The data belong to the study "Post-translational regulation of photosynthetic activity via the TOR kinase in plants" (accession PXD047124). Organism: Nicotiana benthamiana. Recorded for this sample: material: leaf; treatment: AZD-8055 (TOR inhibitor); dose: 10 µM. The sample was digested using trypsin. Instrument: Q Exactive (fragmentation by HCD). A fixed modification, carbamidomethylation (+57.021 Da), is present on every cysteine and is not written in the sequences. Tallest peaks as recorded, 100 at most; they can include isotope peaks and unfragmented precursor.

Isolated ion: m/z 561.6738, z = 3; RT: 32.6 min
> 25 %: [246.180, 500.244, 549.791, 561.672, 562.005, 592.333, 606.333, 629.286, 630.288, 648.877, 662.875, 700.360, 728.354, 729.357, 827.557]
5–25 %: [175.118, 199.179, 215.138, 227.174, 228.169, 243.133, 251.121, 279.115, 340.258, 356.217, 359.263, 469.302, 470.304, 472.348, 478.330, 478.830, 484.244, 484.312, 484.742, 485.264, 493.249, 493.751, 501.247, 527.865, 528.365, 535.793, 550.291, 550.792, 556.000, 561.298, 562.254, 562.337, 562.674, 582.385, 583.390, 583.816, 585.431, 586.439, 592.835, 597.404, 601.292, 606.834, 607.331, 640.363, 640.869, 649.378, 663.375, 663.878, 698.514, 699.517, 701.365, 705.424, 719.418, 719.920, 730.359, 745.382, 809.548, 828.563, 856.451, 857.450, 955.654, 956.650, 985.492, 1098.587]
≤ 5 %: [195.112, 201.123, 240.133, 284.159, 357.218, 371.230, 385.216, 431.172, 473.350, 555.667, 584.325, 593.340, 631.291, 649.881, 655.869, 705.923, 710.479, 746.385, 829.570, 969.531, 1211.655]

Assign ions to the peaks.
y2: 246.18
y3: 359.26
y4: 472.35
y5: 585.43
y6: 698.51
y7: 827.56
y8: 955.65
y8^2: 478.33
y9^2: 527.87
b3: 385.22
b4: 500.24
b5: 629.29
b6: 728.35
b7: 856.45
b8: 985.49
b8^2: 493.25
b9^2: 549.79
b10: 1211.66
b10^2: 606.33
b11^2: 662.88
b12^2: 719.42
y2-H2O: 228.17
y7-H2O: 809.55
b8-H2O^2: 484.24
a5: 601.29
a6: 700.36
prec-H2O^3: 555.67
prec-NH3^3: 556.00
prec^3: 561.67
internal-LI-CO: 199.18
internal-EL-CO: 215.14
internal-LI: 227.17
internal-EL: 243.13
internal-LII: 340.26
internal-ELI: 356.22
internal-KEL: 371.23
internal-ELII: 469.30
internal-KELI: 484.31
internal-ELI M+1: 357.22
internal-ELII M+1: 470.30
y4 M+1: 473.35
y8^2 M+1: 478.83
b8-H2O^2 M+1: 484.74
b8^2 M+1: 493.75
b4 M+1: 501.25
y9^2 M+1: 528.37
b9^2 M+1: 550.29
b9^2 M+2: 550.79
prec^3 M+1: 562.01
prec^3 M+2: 562.34
prec^3 M+3: 562.67
y5 M+1: 586.44
b10^2 M+1: 606.83
b10^2 M+2: 607.33
b5 M+1: 630.29
b5 M+2: 631.29
b11^2 M+1: 663.38
b11^2 M+2: 663.88
y6 M+1: 699.52
a6 M+1: 701.37
b12^2 M+1: 719.92
b6 M+1: 729.36
b6 M+2: 730.36
y7 M+1: 828.56
y7 M+2: 829.57
b7 M+1: 857.45
y8 M+1: 956.65

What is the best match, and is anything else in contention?
- REVDEVKELIIIVK [high, 99%]

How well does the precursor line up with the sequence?
Since the calculated m/z is 561.6732, the error works out to +1.0 ppm.